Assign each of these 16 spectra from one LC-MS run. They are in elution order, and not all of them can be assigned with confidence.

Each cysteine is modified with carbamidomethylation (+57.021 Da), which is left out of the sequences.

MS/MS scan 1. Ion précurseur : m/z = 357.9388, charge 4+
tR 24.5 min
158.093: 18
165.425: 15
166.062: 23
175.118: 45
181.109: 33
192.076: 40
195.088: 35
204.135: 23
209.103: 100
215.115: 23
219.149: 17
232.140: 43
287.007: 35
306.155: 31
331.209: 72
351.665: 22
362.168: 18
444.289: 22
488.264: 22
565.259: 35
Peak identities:
m/z 175.118: y1 +R
m/z 232.140: y2 +G
m/z 331.209: y3 +V
m/z 444.289: y4 +L
m/z 209.103: b2 +AH
m/z 306.155: b3 +P
m/z 158.093: y1-NH3
m/z 215.115: y2-NH3
m/z 181.109: a2
Suggested sequence: AHPAHPGTSELVGR
Chance of being right: 90%
Error: -0.6 ppm
Bond coverage: 6 of 13

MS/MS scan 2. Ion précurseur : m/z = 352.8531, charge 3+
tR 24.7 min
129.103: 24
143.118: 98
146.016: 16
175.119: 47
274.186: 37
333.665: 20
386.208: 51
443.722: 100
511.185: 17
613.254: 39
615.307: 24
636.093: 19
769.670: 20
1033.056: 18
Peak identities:
m/z 175.119: y1 +R
m/z 274.186: y2 +V
m/z 615.307: y5 +PDE
m/z 386.208: y6++ +R
m/z 443.722: y7++ +D
m/z 143.118: a2
Suggested sequence: GLDRPDEVR
Chance of being right: 95%
Error: +1.4 ppm
Bond coverage: 5 of 8

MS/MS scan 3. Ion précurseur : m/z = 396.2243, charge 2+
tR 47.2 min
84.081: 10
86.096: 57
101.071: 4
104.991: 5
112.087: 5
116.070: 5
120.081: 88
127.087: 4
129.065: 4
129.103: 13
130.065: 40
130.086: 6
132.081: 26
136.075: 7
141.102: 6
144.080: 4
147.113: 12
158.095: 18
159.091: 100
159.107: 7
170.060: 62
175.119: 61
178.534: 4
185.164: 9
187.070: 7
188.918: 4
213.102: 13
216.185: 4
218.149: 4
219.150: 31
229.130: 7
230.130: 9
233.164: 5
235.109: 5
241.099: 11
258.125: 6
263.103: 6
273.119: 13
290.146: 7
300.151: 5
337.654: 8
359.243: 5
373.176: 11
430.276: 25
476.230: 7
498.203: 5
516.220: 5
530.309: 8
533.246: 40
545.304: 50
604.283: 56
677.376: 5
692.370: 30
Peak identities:
m/z 175.119: y1 +R
m/z 359.243: y3 +LA
m/z 430.276: y4 +A
m/z 545.304: y5 +D
m/z 692.370: y6 +F
m/z 158.095: y1-NH3
m/z 229.130: b2-H2O
m/z 219.150: a2
m/z 86.096: imm. L/I
m/z 112.087: imm. R-NH3
m/z 120.081: imm. F
Suggested sequence: VFDALAR
Chance of being right: 85%
Error: +0.4 ppm
Bond coverage: 5 of 6

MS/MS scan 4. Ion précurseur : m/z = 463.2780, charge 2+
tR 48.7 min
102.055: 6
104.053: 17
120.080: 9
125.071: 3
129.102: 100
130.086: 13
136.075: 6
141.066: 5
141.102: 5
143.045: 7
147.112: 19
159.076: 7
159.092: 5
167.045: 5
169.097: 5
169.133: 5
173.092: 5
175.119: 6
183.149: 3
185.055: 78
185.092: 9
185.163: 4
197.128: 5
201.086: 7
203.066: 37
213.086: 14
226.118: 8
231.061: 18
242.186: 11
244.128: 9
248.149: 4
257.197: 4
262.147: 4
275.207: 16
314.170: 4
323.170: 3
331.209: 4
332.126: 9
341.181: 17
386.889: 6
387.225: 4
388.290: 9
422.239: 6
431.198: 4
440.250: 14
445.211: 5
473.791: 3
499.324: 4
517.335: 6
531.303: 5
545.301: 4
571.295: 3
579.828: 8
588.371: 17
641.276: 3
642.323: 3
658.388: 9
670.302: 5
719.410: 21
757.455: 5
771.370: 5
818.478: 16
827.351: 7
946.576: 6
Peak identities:
m/z 175.119: y1 +R
m/z 331.209: y3 +GV
m/z 545.301: y5 +VD
m/z 658.388: y6 +L
m/z 757.455: y7 +V
m/z 169.097: b2 +AP
m/z 141.102: a2
Suggested sequence: APVLVDGVR
Chance of being right: 75%

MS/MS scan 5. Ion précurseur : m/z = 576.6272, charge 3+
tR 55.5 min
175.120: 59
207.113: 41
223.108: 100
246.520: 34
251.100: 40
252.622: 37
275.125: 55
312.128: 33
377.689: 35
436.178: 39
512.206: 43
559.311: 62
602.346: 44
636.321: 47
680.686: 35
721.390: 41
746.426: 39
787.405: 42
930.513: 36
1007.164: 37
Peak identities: none
Suggested sequence: no reliable match

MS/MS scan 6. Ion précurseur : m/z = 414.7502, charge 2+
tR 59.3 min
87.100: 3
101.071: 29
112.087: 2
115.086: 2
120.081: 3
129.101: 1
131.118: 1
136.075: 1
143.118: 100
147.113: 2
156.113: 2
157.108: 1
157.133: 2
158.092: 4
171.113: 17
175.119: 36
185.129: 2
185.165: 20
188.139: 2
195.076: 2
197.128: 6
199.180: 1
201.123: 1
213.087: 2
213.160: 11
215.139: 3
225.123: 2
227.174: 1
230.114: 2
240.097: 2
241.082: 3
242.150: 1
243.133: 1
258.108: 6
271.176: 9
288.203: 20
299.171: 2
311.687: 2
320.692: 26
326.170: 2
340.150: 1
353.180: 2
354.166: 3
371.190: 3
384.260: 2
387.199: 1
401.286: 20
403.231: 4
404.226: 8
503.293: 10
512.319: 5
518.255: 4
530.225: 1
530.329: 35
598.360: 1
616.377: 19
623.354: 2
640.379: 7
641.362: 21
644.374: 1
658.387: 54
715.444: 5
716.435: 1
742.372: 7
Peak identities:
m/z 175.119: y1 +R
m/z 288.203: y2 +L
m/z 401.286: y3 +I
m/z 530.329: y4 +E
m/z 658.387: y5 +Q
m/z 171.113: b2 +GL
m/z 299.171: b3 +Q
m/z 157.108: y1-H2O
m/z 158.092: y1-NH3
m/z 384.260: y3-NH3
m/z 512.319: y4-H2O
m/z 640.379: y5-H2O
m/z 641.362: y5-NH3
m/z 320.692: y5-H2O++
m/z 143.118: a2
m/z 271.176: a3
m/z 199.180: int IL-CO
m/z 215.139: int EI-CO
m/z 225.123: int EI-H2O
m/z 227.174: int IL
m/z 230.114: int QE-CO
m/z 240.097: int QE-H2O
m/z 242.150: int LQ
m/z 243.133: int EI
m/z 258.108: int QE
m/z 353.180: int LQE-H2O
m/z 371.190: int LQE
m/z 101.071: imm. Q
m/z 112.087: imm. R-NH3
Suggested sequence: GLQEILR
Chance of being right: 90%
Error: -0.8 ppm
Bond coverage: 5 of 6

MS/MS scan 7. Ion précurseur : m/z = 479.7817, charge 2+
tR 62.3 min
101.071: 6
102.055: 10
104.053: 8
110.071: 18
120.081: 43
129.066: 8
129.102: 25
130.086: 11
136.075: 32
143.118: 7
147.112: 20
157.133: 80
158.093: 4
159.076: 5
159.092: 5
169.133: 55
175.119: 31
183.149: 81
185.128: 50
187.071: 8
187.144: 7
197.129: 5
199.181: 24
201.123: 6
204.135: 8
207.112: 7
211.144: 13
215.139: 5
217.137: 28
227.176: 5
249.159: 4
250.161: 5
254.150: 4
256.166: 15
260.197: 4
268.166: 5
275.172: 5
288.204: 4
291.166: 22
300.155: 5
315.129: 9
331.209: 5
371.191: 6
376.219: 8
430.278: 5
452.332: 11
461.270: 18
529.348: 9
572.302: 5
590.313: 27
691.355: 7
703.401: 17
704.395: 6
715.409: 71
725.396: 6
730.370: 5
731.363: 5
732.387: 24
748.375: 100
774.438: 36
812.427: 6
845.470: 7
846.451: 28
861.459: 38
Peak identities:
m/z 147.112: y1 +K
m/z 204.135: y2 +G
m/z 291.166: y3 +S
m/z 461.270: y5 +GL
m/z 590.313: y6 +E
m/z 703.401: y7 +L
m/z 774.438: y8 +A
m/z 185.128: b2 +AL
m/z 256.166: b3 +A
m/z 129.102: y1-H2O
m/z 130.086: y1-NH3
m/z 572.302: y6-H2O
m/z 157.133: a2
m/z 300.155: int LEG
m/z 371.191: int ALEG
m/z 102.055: imm. E
Suggested sequence: ALALEGLSGK
Chance of being right: 98%
Error: -0.7 ppm
Bond coverage: 7 of 9

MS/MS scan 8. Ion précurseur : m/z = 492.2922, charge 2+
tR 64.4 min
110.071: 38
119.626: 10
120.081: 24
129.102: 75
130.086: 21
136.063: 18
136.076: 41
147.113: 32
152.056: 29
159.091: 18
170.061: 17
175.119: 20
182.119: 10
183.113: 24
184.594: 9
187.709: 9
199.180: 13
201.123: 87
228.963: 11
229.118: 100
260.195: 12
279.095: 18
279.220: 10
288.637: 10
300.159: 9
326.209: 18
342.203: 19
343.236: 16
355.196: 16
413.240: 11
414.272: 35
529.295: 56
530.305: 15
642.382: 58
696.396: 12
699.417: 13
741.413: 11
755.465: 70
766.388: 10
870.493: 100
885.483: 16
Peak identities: none
Suggested sequence: unassigned

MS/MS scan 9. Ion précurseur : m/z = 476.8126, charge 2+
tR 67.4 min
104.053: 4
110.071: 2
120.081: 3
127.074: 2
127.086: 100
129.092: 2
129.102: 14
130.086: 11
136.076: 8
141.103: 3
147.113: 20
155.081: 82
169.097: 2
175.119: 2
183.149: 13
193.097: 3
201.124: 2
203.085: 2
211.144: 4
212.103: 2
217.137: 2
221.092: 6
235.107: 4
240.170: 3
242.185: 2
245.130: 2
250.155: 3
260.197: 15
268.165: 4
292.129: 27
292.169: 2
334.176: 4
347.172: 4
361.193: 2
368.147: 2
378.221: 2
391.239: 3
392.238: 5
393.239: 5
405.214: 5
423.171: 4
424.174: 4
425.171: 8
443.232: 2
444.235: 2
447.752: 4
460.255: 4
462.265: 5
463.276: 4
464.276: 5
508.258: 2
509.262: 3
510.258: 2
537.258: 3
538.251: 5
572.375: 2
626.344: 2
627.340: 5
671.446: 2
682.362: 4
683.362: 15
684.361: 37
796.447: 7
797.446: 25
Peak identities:
m/z 147.113: y1 +K
m/z 572.375: y5
m/z 671.446: y6 +V
m/z 169.097: b2 +AP
m/z 129.102: y1-H2O
m/z 130.086: y1-NH3
m/z 141.103: a2
Suggested sequence: APLVLVVNK
Chance of being right: 55%

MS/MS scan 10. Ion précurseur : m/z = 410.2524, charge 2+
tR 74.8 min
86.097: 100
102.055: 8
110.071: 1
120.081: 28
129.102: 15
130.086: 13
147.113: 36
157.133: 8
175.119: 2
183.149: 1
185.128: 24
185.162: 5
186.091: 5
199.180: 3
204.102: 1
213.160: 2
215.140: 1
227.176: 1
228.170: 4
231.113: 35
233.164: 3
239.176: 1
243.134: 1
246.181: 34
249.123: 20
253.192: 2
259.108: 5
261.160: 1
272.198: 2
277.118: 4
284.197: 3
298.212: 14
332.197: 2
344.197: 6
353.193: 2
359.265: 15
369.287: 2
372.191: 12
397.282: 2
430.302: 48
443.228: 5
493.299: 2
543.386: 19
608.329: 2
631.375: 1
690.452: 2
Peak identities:
m/z 147.113: y1 +K
m/z 246.181: y2 +V
m/z 359.265: y3 +L
m/z 430.302: y4 +A
m/z 543.386: y5 +I
m/z 272.198: y5++
m/z 690.452: y6 +F
m/z 277.118: b2 +EF
m/z 129.102: y1-H2O
m/z 130.086: y1-NH3
m/z 228.170: y2-H2O
m/z 259.108: b2-H2O
m/z 372.191: b3-H2O
m/z 443.228: b4-H2O
m/z 102.055: a1
m/z 249.123: a2
m/z 157.133: int IA-CO
m/z 185.128: int IA
m/z 213.160: int LV
m/z 233.164: int FI-CO
m/z 261.160: int FI
m/z 284.197: int ALV
m/z 298.212: int IAL
m/z 332.197: int FIA
m/z 397.282: int IALV
m/z 86.097: imm. L/I
m/z 120.081: imm. F
Suggested sequence: EFIALVK
Chance of being right: 95%
Error: +0.1 ppm
Bond coverage: 6 of 6

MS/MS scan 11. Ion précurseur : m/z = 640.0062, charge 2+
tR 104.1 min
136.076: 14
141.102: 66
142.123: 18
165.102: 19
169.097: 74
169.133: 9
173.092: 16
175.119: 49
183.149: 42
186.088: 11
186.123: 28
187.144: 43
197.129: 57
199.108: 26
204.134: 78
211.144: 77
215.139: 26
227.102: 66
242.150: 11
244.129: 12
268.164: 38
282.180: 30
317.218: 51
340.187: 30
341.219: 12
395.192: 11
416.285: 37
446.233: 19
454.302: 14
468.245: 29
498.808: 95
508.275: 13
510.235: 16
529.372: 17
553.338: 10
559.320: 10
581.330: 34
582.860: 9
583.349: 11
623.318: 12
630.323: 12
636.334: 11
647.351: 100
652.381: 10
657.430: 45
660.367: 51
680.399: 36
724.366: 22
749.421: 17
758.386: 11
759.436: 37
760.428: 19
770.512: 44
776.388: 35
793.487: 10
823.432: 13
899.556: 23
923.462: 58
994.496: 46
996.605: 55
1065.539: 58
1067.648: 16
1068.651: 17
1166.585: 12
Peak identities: none
Suggested sequence: unidentified
A peptide near this m/z would explain some peaks: LTAAFEPFLDR [z=2] - y1 175.119, b2 215.139, y5 647.351, y7 923.462, y8 994.496, y9 1065.539, y10 1166.585

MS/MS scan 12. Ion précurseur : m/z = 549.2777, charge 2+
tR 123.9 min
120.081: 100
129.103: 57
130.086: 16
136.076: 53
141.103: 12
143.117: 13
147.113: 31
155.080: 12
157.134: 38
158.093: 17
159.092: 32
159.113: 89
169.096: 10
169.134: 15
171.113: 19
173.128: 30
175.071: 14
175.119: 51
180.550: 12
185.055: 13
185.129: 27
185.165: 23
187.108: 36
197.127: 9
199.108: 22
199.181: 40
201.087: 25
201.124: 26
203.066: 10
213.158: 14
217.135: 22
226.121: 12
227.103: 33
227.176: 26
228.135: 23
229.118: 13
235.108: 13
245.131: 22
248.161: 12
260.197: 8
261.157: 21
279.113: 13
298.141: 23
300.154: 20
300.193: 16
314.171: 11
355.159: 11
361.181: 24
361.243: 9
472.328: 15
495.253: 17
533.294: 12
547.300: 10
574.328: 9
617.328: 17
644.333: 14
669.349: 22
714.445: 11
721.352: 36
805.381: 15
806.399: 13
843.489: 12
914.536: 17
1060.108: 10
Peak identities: none
Suggested sequence: no confident match

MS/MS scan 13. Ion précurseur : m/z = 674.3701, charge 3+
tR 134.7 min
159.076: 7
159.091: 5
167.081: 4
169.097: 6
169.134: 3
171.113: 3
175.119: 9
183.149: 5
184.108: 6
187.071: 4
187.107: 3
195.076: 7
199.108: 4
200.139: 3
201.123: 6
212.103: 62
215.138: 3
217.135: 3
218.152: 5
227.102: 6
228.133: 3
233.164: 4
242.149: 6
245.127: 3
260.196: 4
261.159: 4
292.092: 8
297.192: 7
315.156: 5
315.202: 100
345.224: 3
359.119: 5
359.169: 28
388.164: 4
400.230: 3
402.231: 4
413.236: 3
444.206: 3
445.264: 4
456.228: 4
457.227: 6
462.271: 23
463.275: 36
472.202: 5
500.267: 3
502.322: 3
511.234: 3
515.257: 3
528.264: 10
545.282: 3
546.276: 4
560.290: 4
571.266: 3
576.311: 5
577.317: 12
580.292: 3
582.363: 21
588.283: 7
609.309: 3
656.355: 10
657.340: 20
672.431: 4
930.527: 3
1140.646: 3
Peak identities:
m/z 582.363: y5
m/z 187.071: b2 +DA
m/z 359.119: b4 +DG
m/z 472.202: b5 +I
m/z 571.266: b6 +V
m/z 159.076: a2
m/z 444.206: a5
Suggested sequence: DADGIVLQLSADIQPPIQK
Chance of being right: 30%

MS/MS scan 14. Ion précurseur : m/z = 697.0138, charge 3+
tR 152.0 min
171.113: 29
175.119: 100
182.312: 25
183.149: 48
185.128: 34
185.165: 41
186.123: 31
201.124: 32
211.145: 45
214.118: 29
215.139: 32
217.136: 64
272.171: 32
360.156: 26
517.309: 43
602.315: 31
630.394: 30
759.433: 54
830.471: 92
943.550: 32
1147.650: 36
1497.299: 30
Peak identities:
m/z 175.119: y1 +R
m/z 517.309: y4 +TQI
m/z 630.394: y5 +L
m/z 759.433: y6 +E
m/z 830.471: y7 +A
m/z 943.550: y8 +I
Suggested sequence: EWVAMDDEAVIAELTQIR
Chance of being right: 90%
Error: -0.1 ppm
Bond coverage: 6 of 17

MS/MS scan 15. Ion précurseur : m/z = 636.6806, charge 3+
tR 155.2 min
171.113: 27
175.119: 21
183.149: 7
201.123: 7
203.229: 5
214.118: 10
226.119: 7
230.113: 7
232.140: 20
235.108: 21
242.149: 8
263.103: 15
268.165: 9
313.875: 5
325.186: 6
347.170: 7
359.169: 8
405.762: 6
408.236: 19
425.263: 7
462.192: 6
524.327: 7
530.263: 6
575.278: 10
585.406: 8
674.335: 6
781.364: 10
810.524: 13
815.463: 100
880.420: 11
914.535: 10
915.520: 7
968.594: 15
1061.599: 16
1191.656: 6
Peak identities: none
Suggested sequence: not identified

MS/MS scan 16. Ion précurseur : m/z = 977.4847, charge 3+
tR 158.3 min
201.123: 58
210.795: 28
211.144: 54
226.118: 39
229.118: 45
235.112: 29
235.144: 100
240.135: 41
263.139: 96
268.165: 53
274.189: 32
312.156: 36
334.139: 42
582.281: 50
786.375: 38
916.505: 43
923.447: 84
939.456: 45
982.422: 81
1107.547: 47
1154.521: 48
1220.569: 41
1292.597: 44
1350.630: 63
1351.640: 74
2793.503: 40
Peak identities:
m/z 982.422: y10
m/z 1154.521: y12 +AT
m/z 1350.630: y14 +PV
m/z 263.139: b2 +YV
m/z 235.144: a2
m/z 268.165: int PVA
m/z 312.156: int DPV
m/z 1351.640: y14 13C
Suggested sequence: YVFDPVDAAQLFTLPVATGAGEGAQQQH
Chance of being right: 60%

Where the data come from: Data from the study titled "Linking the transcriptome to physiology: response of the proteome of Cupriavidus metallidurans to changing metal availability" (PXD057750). The sample was taken from Cupriavidus metallidurans CH34. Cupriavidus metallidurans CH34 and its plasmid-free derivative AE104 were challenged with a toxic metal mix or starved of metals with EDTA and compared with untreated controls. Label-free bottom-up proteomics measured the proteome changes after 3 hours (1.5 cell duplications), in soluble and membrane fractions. Sample conditions: medium: Tris-buffered mineral salt medium with sodium gluconate. The digesting enzyme was trypsin. The measurements used Orbitrap Exploris 480 as the mass spectrometer and HCD for fragmentation.